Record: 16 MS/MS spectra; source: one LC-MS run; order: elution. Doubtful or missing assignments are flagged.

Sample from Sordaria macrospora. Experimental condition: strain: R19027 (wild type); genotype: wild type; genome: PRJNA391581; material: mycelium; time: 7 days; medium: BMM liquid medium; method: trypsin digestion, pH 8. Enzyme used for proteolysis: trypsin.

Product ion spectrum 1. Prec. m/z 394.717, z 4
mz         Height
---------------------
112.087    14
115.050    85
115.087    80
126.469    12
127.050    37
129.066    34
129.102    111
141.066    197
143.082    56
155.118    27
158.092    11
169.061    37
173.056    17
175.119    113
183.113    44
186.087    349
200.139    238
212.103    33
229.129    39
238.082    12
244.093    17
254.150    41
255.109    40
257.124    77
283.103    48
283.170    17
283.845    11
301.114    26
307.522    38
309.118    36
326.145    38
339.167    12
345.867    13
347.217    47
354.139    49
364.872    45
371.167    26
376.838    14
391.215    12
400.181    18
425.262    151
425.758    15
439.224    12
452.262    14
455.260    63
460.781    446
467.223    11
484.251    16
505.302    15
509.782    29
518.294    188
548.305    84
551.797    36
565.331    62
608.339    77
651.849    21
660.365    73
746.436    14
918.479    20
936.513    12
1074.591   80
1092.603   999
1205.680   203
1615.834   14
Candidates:
1. GGAANIGDAGVKPHRR 0.99
Peak labels: immonium R-NH3 at 112.09, b2 at 115.05, int(AA-CO) at 115.09, int(GA) at 129.07, int(AA) at 143.08, a3 at 158.09, int(GD) at 173.06, y1 at 175.12, b3 at 186.09, a4 at 229.13, int(GDA) at 244.09, b4 at 257.12, y4^2 at 283.17, y7^3 at 283.85, int(GDAG) at 301.11, y8^3 at 307.52, y9^3 at 345.87, y5^2 at 347.22, b5-NH3 at 354.14, y10^3 at 364.87, b5 at 371.17, int(NIGD) at 400.18, y7^2 at 425.26, y8-NH3^2 at 452.26, y8^2 at 460.78, b6-NH3 at 467.22, b6 at 484.25, y9-NH3^2 at 509.78, y9^2 at 518.29, y4-NH3 at 548.31, y4 at 565.33, y12-NH3^2 at 651.85, y12^2 at 660.37, y10-H2O at 1074.59, y10 at 1092.60, y11 at 1205.68

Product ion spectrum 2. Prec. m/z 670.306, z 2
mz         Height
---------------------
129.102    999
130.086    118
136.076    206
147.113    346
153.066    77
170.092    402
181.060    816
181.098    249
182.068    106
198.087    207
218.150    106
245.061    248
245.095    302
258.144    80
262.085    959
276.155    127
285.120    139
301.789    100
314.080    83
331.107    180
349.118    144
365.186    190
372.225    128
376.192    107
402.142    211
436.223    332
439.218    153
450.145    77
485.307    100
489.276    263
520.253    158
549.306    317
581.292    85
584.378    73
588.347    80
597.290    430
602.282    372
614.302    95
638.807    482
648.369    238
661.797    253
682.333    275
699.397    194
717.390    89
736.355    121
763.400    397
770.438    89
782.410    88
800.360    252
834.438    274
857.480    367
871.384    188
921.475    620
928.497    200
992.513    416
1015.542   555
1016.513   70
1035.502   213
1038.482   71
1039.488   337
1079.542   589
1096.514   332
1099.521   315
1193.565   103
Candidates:
1. M[Oxidation]PGPC[Carbamidomethyl]VTAAYEK 0.90
Peak labels: y1-H2O at 129.10, y1-NH3 at 130.09, immonium Y at 136.08, y1 at 147.11, b2-CH4SO at 181.10, b2 at 245.10, y2-H2O at 258.14, y2 at 276.16, y3 at 439.22, y5 at 581.29, precursor-NH3^2 at 661.80, y6 at 682.33, y7-H2O at 763.40, y9 at 1038.48
Apparently also in the isolation window: NM[Oxidation]SASADVLAM[Oxidation]AK (2+, m/z 670.81): y2 at 218.15, b2 at 262.09, b3 at 349.12, y3 at 365.19, y4 at 436.22, y5 at 549.31, y6 at 648.37, y8 at 834.44, y9 at 921.48, y11 at 1079.54

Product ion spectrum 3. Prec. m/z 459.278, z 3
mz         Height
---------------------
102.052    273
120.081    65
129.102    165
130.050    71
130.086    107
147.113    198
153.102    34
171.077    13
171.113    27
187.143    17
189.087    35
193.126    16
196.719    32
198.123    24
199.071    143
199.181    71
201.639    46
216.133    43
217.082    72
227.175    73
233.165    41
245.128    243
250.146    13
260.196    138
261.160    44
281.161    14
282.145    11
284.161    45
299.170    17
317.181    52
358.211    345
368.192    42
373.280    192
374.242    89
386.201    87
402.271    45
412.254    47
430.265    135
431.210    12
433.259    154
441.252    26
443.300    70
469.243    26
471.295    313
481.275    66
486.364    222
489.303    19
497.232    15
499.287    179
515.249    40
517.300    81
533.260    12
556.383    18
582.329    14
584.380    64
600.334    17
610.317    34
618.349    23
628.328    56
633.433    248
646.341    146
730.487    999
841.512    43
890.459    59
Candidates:
1. KSTISEPFILIK 0.99
Peak labels: immonium F at 120.08, y1-H2O at 129.10, y1-NH3 at 130.09, y1 at 147.11, int(ST-H2O) at 171.08, y3^2 at 187.14, int(ST) at 189.09, b2-H2O at 198.12, int(SE-H2O) at 199.07, int(IL-CO) at 199.18, b2 at 216.13, int(SE) at 217.08, int(IL) at 227.18, int(FI-CO) at 233.17, int(PF) at 245.13, b5-H2O^2 at 250.15, y2 at 260.20, int(FI) at 261.16, b3-H2O at 299.17, b3 at 317.18, int(PFI) at 358.21, y3 at 373.28, int(FIL) at 374.24, a4 at 402.27, b4-H2O at 412.25, b4 at 430.27, int(TISE) at 431.21, int(PFIL) at 471.30, y4 at 486.36, a5 at 489.30, b5-H2O at 499.29, b5 at 517.30, int(PFILI) at 584.38, b6-H2O at 628.33, y5 at 633.43, b6 at 646.34, y6 at 730.49, y7-H2O at 841.51, b8 at 890.46

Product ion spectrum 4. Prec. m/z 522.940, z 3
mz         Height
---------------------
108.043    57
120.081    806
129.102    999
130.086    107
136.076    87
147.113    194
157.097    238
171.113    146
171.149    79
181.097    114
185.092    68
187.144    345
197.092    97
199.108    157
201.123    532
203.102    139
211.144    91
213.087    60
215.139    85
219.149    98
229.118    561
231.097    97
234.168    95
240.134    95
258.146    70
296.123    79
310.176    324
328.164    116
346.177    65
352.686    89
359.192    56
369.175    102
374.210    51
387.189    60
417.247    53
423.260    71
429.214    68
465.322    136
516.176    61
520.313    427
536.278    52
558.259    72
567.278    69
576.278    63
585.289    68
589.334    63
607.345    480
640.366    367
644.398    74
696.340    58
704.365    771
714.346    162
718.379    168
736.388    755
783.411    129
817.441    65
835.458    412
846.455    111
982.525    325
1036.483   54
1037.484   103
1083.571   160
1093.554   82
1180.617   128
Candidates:
1. GVTEPTFVESPLYK 0.99
Peak labels: immonium F at 120.08, a2 at 129.10, y1-NH3 at 130.09, immonium Y at 136.08, y1 at 147.11, b2 at 157.10, int(PT-CO) at 171.11, int(PT-H2O) at 181.10, int(SP) at 185.09, int(PT) at 199.11, int(VT) at 201.12, int(TE-CO) at 203.10, int(PL) at 211.14, int(TE-H2O) at 213.09, int(VE) at 229.12, int(TE) at 231.10, b3-H2O at 240.13, b3 at 258.15, y2 at 310.18, int(PTF-H2O) at 328.16, int(PTF) at 346.18, a4 at 359.19, b4-H2O at 369.18, int(PLY) at 374.21, b4 at 387.19, y3 at 423.26, y4 at 520.31, b6-H2O at 567.28, b6 at 585.29, y5-H2O at 589.33, y5 at 607.35, b7-H2O at 714.35, y6-H2O at 718.38, y6 at 736.39, y7-H2O at 817.44, y7 at 835.46, y8 at 982.53, y9 at 1083.57, y10 at 1180.62

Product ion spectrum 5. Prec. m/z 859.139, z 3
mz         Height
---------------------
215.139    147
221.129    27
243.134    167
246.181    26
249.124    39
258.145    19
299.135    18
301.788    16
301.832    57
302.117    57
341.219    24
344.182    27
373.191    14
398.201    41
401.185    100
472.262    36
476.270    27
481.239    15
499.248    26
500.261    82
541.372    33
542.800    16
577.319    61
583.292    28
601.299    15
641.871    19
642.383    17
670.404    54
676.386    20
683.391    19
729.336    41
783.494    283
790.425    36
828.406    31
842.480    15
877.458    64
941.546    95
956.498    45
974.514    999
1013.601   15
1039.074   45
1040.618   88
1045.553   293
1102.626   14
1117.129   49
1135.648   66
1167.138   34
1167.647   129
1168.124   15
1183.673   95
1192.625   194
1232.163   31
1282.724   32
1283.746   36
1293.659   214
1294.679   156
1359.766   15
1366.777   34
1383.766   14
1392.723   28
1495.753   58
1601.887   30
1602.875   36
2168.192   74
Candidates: no reliable match

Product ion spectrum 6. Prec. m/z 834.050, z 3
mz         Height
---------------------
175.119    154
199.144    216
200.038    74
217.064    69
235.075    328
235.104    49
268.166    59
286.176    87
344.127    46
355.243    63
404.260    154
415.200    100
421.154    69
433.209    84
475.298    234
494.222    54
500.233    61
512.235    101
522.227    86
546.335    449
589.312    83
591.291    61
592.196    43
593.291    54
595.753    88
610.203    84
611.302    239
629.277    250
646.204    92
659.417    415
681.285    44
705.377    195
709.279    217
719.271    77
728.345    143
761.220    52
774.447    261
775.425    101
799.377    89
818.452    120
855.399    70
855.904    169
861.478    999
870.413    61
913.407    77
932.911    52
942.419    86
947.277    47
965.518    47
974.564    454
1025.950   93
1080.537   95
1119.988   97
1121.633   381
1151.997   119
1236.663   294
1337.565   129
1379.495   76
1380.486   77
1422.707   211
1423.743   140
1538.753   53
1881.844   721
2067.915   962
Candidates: no reliable match

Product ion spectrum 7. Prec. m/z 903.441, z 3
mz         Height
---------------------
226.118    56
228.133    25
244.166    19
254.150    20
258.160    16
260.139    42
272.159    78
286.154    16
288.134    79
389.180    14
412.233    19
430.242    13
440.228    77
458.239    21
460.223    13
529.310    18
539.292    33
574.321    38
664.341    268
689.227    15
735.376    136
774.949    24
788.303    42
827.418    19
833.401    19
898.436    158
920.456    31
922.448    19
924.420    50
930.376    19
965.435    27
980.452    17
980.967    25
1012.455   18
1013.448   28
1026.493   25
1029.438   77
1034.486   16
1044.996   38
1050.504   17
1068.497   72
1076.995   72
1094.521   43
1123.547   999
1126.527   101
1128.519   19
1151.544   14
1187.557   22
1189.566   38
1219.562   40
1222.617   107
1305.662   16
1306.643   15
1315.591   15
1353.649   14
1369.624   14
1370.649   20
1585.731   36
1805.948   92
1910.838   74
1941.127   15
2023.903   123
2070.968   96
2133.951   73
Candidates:
1. GLTWVQIDM[Oxidation]TGHMVPQYAPSAAYR 0.75
2. GLTWVQIDMTGHM[Oxidation]VPQYAPSAAYR 0.15
The doubt is over which residue is modified.
Peak labels, taking the likeliest candidate: int(PQ) at 226.12, int(VQ) at 228.13, a3 at 244.17, b3-H2O at 254.15, int(WV-CO) at 258.16, int(TW-CO) at 260.14, b3 at 272.16, int(WV) at 286.15, int(TW) at 288.13, int(PQY) at 389.18, a4 at 430.24, b4-H2O at 440.23, b4 at 458.24, b5-H2O at 539.29, y6 at 664.34, y7 at 735.38, b15-NH3^2 at 833.40, y8 at 898.44, y18^2 at 1012.46, y9 at 1026.49, y10 at 1123.55, y11 at 1222.62, y12 at 1353.65, b14 at 1585.73, y17 at 1910.84, y18 at 2023.90, y19-H2O at 2133.95

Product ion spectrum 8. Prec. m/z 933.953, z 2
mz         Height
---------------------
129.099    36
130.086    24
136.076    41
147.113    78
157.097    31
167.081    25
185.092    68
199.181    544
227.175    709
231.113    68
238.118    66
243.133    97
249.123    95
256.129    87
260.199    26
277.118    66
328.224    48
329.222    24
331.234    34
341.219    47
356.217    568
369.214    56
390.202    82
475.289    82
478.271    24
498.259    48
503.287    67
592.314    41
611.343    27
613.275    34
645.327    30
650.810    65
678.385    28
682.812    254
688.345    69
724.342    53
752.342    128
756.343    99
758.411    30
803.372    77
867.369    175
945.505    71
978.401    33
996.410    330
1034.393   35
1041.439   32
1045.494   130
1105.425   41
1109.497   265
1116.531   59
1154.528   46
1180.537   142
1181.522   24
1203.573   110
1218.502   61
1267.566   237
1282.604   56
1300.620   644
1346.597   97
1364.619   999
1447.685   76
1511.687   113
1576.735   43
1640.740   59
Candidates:
1. LLEFPSALEDC[Carbamidomethyl]NM[Oxidation]AIK 0.99
Peak labels: y1-NH3 at 130.09, y1 at 147.11, int(PS-CO) at 157.10, int(PS-H2O) at 167.08, int(PS) at 185.09, a2 at 199.18, b2 at 227.18, int(PSA-H2O) at 238.12, int(LE) at 243.13, int(EF-CO) at 249.12, int(PSA) at 256.13, y2 at 260.20, int(EF) at 277.12, a3 at 328.22, y3 at 331.23, b3 at 356.22, int(PSAL) at 369.21, int(LEF) at 390.20, a4 at 475.29, y4 at 478.27, int(PSALE) at 498.26, b4 at 503.29, y5 at 592.31, y12-CH4SO^2 at 650.81, y12^2 at 682.81, y6-CH4SO at 688.35, y6 at 752.34, y13^2 at 756.34, b7 at 758.41, y7-CH4SO at 803.37, y7 at 867.37, y8-H2O at 978.40, y8 at 996.41, y9-CH4SO at 1045.49, y9 at 1109.50, y10-CH4SO at 1116.53, y10 at 1180.54, y11-CH4SO at 1203.57, y11 at 1267.57, y12-CH4SO at 1300.62, y12-H2O at 1346.60, y12 at 1364.62, y13-CH4SO at 1447.69, y13 at 1511.69, y14-CH4SO at 1576.74, y14 at 1640.74

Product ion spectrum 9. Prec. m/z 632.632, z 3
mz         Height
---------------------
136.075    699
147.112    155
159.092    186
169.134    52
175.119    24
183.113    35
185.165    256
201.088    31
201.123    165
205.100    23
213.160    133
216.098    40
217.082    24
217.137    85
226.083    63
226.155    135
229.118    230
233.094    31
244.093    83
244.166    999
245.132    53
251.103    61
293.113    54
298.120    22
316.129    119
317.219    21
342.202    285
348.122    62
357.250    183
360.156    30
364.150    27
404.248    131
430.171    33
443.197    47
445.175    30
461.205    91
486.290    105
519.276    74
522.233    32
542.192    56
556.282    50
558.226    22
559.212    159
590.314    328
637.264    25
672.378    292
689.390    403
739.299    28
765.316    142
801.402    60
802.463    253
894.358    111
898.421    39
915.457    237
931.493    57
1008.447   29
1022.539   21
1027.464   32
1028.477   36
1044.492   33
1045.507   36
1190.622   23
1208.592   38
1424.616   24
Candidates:
1. IDIMTDYENEWEIPK 0.99
Peak labels: immonium Y at 136.08, y1 at 147.11, immonium W at 159.09, a2 at 201.12, int(MT-CO) at 205.10, int(EN-CO) at 216.10, int(TD) at 217.08, int(IM-CO) at 217.14, int(EN-H2O) at 226.08, y2-H2O at 226.16, b2 at 229.12, int(MT) at 233.09, int(EN) at 244.09, y2 at 244.17, int(IM) at 245.13, int(YE) at 293.11, int(EW-H2O) at 298.12, int(EW) at 316.13, b3 at 342.20, int(MTD) at 348.12, y3 at 357.25, int(DIM) at 360.16, int(NEW) at 430.17, int(DIMT) at 461.21, y4 at 486.29, b5-H2O at 556.28, int(ENEW) at 559.21, y5 at 672.38, y6 at 801.40, y7-NH3 at 898.42, y7 at 915.46, y8-NH3 at 1027.46, y8 at 1044.49
Apparently also in the isolation window: VLAEYLANGYLVADSGLK (3+, m/z 632.68): b2 at 213.16, y3 at 317.22, y4 at 404.25, y5 at 519.28, y6 at 590.31, b6 at 689.39, y8 at 802.46, b9 at 931.49

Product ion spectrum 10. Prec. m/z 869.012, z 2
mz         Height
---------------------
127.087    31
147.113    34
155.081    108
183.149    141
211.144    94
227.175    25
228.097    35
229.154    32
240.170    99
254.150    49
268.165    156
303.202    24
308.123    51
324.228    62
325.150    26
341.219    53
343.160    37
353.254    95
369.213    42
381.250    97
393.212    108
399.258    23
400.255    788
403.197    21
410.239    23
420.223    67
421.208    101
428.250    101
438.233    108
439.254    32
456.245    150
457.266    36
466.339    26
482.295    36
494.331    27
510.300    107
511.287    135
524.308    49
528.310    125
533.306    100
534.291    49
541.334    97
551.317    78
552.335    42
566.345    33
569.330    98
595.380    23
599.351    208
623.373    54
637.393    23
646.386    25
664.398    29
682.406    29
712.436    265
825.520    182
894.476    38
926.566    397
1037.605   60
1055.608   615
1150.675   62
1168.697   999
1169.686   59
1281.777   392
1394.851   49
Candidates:
1. LLNVEIPERAKWIR 0.90
Peak labels: b2 at 227.18, int(NVE-H2O) at 325.15, b3 at 341.22, int(NVE) at 343.16, int(VEIP) at 439.25, int(LNVE) at 456.25, y8^2 at 528.31, a5 at 541.33, b5-H2O at 551.32, b5 at 569.33, b11-H2O^2 at 623.37, b6-H2O at 664.40, b6 at 682.41, y8-H2O at 1037.61, y8 at 1055.61, y9-H2O at 1150.68, y9 at 1168.70

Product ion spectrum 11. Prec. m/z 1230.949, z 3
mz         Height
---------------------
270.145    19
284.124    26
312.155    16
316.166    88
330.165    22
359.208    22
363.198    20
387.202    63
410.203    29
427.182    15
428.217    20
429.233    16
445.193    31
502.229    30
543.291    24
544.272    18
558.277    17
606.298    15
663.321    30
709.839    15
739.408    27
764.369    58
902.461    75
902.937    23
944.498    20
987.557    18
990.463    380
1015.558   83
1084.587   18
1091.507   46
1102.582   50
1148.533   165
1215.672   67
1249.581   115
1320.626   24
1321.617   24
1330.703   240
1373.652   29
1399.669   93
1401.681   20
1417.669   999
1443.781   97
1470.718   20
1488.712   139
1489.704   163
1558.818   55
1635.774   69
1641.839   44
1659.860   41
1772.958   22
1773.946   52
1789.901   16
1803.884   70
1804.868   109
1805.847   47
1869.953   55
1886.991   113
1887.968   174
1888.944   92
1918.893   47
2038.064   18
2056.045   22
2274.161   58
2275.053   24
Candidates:
1. VGTERPVYLSLDIDTLDPAFAPATGTPETGGWSTR 0.99
Peak labels: int(PAT) at 270.15, int(DPA) at 284.12, int(IDT-H2O) at 312.16, int(PAF) at 316.17, int(IDT) at 330.17, y3 at 363.20, int(PAFA) at 387.20, int(PATGT) at 428.22, int(LSLD) at 429.23, int(DIDT) at 445.19, b5 at 543.29, y5 at 606.30, y6 at 663.32, b7 at 739.41, y7 at 764.37, a9 at 987.56, y9 at 990.46, b9 at 1015.56, b10-H2O at 1084.59, y10 at 1091.51, b10 at 1102.58, y11 at 1148.53, b11 at 1215.67, y12 at 1249.58, y13 at 1320.63, b12 at 1330.70, y14-H2O at 1399.67, y14 at 1417.67, b13 at 1443.78, y15 at 1488.71, y15 isotope at 1489.70, b14 at 1558.82, y16 at 1635.77, b15-H2O at 1641.84, b15 at 1659.86, b16 at 1772.96, b17-H2O at 1869.95, b17 at 1887.97, y19 at 1918.89, b19-H2O at 2038.06, b19 at 2056.05, b21 at 2274.16

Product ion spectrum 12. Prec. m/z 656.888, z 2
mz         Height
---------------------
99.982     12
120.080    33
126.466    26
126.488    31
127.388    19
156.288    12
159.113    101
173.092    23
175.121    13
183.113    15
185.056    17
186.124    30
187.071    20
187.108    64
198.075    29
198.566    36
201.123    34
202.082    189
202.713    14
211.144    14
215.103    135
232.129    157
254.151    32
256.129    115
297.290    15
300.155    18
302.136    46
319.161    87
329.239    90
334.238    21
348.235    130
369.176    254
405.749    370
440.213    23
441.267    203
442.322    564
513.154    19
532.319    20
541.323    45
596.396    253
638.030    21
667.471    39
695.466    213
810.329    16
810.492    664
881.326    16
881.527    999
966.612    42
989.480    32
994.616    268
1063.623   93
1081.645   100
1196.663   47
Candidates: no peptide assigned

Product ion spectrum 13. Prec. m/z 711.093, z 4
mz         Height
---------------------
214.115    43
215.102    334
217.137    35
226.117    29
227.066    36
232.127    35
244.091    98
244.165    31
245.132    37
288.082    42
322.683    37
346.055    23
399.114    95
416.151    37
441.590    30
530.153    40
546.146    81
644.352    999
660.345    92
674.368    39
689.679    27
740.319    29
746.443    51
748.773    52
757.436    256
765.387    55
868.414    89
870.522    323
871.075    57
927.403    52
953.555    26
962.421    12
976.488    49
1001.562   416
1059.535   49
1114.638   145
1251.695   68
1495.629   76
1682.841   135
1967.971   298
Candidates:
1. DVQDGDM[Oxidation]IWVHDYHLMLLPQMLR 0.90
Peak labels: b2 at 215.10, int(LM-CO) at 217.14, int(PQ) at 226.12, int(QD) at 244.09, int(LM) at 245.13, int(DGD) at 288.08, y5^2 at 322.68, y5 at 644.35, y6 at 757.44, y12^2 at 765.39, y7 at 870.52, y15^2 at 976.49, y8 at 1001.56, y9 at 1114.64, y10 at 1251.70

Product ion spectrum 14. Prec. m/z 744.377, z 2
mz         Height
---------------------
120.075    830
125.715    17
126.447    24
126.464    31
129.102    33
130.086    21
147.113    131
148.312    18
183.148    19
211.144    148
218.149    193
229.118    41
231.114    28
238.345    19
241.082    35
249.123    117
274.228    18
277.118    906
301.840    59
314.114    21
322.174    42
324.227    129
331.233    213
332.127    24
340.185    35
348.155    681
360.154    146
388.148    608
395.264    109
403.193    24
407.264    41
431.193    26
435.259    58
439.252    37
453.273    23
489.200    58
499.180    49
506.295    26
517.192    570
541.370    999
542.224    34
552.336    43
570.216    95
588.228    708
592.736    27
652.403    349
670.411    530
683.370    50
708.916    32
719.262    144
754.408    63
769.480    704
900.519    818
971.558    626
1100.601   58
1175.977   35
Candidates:
1. [Gln->pyro-Glu]-QEFEAMVEPLLAK 0.99
Peak labels: y1-H2O at 129.10, y1-NH3 at 130.09, y1 at 147.11, int(PL-CO) at 183.15, int(PL) at 211.14, y2 at 218.15, int(VE) at 229.12, int(MV) at 231.11, b2 at 241.08, int(EF-CO) at 249.12, int(EF) at 277.12, int(EAM-H2O) at 314.11, int(EPL-H2O) at 322.17, int(PLL) at 324.23, y3 at 331.23, int(EAM) at 332.13, int(EPL) at 340.19, int(FEA) at 348.16, a3 at 360.15, b3 at 388.15, int(PLLA) at 395.26, int(EAMV) at 431.19, int(VEPL) at 439.25, int(EPLL) at 453.27, a4 at 489.20, b4-H2O at 499.18, b4 at 517.19, y5 at 541.37, b5-H2O at 570.22, b5 at 588.23, y6-H2O at 652.40, y6 at 670.41, b6 at 719.26, y7 at 769.48, y8 at 900.52, y9 at 971.56, y10 at 1100.60

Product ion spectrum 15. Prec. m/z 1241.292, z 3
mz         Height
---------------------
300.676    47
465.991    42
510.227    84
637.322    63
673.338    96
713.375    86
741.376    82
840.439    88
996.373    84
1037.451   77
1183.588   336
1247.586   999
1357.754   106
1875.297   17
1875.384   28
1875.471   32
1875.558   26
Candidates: not identified

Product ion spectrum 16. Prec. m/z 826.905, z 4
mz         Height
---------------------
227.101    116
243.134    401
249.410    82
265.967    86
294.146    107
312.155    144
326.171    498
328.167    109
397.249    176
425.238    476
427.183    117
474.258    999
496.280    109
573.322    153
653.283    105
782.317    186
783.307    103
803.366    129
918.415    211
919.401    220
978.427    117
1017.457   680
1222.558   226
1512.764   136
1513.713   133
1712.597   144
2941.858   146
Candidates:
1. QSILEPEPEAEEPVMLPLDAVVDDDVPTEK 0.60
Peak labels: int(EP) at 227.10, int(LE) at 243.13, b3-NH3 at 312.16, int(EPV) at 326.17, int(PVM) at 328.17, b4-NH3 at 425.24, int(EPEA) at 427.18, y4 at 474.26, int(PLDAV) at 496.28, y5 at 573.32, int(PEPEAE) at 653.28, y7 at 803.37, y8 at 918.42, y9 at 1017.46, y14 at 1512.76